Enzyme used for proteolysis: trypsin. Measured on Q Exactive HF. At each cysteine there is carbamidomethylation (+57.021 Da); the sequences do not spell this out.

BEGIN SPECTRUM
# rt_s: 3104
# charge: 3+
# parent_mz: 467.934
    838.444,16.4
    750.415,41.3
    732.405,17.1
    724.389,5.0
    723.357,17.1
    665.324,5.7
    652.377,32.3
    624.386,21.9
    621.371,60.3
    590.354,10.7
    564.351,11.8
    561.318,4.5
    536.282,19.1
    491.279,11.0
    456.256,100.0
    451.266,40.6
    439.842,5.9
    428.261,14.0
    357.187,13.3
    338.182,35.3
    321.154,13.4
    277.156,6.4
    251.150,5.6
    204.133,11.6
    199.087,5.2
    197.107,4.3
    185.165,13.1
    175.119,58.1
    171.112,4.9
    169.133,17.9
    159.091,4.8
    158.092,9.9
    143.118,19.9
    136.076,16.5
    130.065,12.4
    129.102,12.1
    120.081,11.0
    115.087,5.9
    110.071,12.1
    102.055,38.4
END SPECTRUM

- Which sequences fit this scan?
  - AREVPVEGLLYR (almost certain)

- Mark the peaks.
  102.055 = immonium E; 136.076 = immonium Y; 143.118 = internal-GL-CO; 158.092 = y1-NH3; 171.112 = internal-GL; 175.119 = y1; 277.156 = b5++; 321.154 = y2-NH3; 338.182 = y2; 357.187 = b3; 428.261 = a4; 451.266 = y3; 456.256 = b4; 536.282 = b5-NH3; 564.351 = y4; 621.371 = y5; 624.386 = a6; 652.377 = b6; 732.405 = y6-H2O; 750.415 = y6; 838.444 = b8

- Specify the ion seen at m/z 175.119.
  m/z 175.119 is assigned as y1, that is, the last residue (R), charge 1+.

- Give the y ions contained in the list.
  y1, y2, y3, y4, y5 and y6.

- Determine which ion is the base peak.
  m/z 456.256 is identified as b4, representing the first 4 residues (AREV), charge 1+.

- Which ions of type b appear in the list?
  b3, b4, b5, b6 and b8.